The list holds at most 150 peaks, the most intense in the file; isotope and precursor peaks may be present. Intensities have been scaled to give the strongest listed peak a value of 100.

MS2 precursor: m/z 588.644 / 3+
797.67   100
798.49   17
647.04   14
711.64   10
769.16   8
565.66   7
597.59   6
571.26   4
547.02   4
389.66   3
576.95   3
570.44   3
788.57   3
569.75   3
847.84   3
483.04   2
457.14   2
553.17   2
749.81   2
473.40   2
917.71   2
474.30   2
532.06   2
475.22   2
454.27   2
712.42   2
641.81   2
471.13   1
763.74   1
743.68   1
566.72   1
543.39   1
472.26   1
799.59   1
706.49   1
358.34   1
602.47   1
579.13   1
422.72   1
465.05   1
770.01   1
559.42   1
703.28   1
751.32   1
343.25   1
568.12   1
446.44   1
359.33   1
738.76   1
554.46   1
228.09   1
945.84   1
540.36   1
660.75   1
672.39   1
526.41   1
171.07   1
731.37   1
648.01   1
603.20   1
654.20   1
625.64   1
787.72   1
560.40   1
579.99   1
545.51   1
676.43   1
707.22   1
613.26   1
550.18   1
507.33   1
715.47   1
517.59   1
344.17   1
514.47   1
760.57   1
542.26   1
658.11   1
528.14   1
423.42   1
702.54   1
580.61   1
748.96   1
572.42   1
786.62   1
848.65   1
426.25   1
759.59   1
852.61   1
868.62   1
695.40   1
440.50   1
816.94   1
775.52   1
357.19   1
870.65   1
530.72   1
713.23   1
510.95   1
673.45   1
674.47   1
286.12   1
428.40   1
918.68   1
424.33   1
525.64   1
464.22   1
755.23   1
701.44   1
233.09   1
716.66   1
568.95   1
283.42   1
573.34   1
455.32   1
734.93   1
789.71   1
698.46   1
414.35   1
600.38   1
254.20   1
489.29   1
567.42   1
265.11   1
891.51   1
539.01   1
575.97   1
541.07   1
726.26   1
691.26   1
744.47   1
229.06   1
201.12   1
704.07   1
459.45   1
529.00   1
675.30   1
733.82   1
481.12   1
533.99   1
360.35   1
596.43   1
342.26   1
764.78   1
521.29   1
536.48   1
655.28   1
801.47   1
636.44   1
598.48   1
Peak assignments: 473.40 [y8²⁺]; 547.02 [y9²⁺]; 553.17 [b6-H2O]; 569.75 [y15³⁺]; 571.26 [b6]; 572.42 [b6 13C]; 597.59 [y10²⁺]; 647.04 [y11²⁺]; 711.64 [y12²⁺]; 769.16 [y13²⁺]; 788.57 [y14-H2O²⁺]; 797.67 [y14²⁺]
Interpretation: GLGDEVTFTEIKDLAR (0.99)
Modifications: none; Elemental formula: C77H126N20O27; Calculated monoisotopic mass: 1762.9101 Da; Intensity explained: 52%; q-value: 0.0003; Source protein: ATP synthase gamma chain (atpG, P37810); Residues the ladder does not order: T9-R16

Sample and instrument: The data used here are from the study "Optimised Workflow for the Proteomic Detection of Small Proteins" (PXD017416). The sample was taken from Bacillus subtilis subsp. subtilis str. 168. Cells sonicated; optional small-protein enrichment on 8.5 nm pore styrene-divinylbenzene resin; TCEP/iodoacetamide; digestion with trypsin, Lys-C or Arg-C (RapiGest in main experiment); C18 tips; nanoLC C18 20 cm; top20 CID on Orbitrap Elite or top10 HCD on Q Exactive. Recorded for this sample: strain: 168 trp+; material: cells (intracellular proteins); extract: Arg-C digest; method: LTQ Orbitrap Elite, CID. The peptides come from proteins digested with trypsin. Peptides were fragmented with CID. Low-resolution MS/MS; allow 0.5 m/z on fragment masses.